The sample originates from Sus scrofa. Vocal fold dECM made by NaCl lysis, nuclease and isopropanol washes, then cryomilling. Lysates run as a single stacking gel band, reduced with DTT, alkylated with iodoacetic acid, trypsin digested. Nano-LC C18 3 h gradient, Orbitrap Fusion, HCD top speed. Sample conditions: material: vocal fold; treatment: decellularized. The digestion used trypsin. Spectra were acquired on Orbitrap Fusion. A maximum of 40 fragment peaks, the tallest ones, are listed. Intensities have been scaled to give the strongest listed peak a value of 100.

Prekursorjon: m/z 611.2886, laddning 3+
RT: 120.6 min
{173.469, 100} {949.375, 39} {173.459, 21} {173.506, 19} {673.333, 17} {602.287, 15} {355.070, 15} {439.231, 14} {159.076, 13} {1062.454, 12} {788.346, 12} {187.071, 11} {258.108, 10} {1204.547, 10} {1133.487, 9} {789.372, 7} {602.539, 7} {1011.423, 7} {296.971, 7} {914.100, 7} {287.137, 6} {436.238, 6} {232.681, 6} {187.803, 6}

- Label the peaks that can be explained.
  y3	439.23
y4	602.29
y5	673.33
y6	788.35
y7	949.38
y8	1062.45
y9	1133.49
y10	1204.55
b2	187.07
b3	258.11
a2	159.08

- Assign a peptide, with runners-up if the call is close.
  DAAVSALAALC[Carboxymethyl]DAYYTR - very strong